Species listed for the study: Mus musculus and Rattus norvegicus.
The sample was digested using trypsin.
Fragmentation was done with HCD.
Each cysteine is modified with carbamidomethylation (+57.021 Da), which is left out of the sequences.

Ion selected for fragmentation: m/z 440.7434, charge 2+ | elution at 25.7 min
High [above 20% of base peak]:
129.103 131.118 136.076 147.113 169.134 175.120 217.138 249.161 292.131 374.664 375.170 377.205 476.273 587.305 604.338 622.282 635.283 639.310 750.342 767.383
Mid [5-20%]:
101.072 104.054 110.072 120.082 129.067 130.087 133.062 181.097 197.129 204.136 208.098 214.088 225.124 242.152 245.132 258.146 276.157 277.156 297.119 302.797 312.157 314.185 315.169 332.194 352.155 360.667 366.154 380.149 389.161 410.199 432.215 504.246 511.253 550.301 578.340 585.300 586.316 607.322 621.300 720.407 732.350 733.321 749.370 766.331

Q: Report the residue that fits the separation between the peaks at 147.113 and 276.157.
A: A residue mass of 129.043, that of glutamate (E), matches the observed gap of 129.044.

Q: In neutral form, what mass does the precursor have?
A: (m/z − 1.00728) × 2 = 879.472 Da.

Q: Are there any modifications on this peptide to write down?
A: No modification to report.

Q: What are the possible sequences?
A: IYQVTEK
ID confidence: secure, 99%
Other candidates: none

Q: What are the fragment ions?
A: Imm-Y 136.076 | a2 249.161 | y1-18 129.103 | y3 377.205 | y5-17 587.305 | y1 147.113 | y5 604.338 | y4 476.273 | y5-18 586.316 | Imm-Q 101.072 | y1-17 130.087 | y2-18 258.146 | b2 277.156 | y2 276.157